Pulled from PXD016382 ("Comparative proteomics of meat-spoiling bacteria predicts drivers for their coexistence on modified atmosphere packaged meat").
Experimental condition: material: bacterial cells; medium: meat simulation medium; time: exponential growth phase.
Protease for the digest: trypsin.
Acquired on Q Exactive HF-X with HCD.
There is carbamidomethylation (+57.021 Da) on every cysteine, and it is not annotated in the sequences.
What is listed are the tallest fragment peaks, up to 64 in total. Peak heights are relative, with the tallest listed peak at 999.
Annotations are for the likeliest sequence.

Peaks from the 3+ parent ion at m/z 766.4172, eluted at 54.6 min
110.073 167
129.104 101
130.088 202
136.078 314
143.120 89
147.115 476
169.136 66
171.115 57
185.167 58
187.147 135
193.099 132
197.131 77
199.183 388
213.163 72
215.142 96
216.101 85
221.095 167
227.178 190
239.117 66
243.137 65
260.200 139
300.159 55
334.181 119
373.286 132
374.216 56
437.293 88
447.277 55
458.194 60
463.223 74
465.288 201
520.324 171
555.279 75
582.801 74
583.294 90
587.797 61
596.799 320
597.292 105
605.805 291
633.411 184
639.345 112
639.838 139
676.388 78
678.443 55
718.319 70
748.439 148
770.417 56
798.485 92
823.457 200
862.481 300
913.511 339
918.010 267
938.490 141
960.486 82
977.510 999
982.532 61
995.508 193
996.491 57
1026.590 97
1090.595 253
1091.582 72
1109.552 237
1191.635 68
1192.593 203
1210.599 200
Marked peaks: [(147.115, "y1"), (678.443, "y6"), (770.417, "y13²⁺"), (918.010, "y16²⁺"), (982.532, "y17²⁺"), (221.095, "b2"), (334.181, "b3"), (463.223, "b4"), (129.104, "y1-H2O"), (130.088, "y1-NH3"), (193.099, "a2"), (300.159, "internal GIE"), (110.073, "immonium H"), (136.078, "immonium Y")]
Top hit: YGIEPVVTISHYEMPLHLAK [fairly confident]
Mods: none
Elemental formula: C107H165N25O29S
Theoretical neutral mass: 2296.1926 Da
Mass error: +16.2 ppm
Precursor neutral mass: 2296.230 Da
Likely interfering peptide: IITHPNFNGNTLDNDIM[Oxidation]LIK, charge 3, m/z 767.07; its peaks: b2 227.178, y2 260.200, y3 373.286, b4 465.288, y4 520.324, y5 633.411, b6 676.388, y6 748.439, b7 823.457, y7 862.481, y8 977.510, y9 1090.595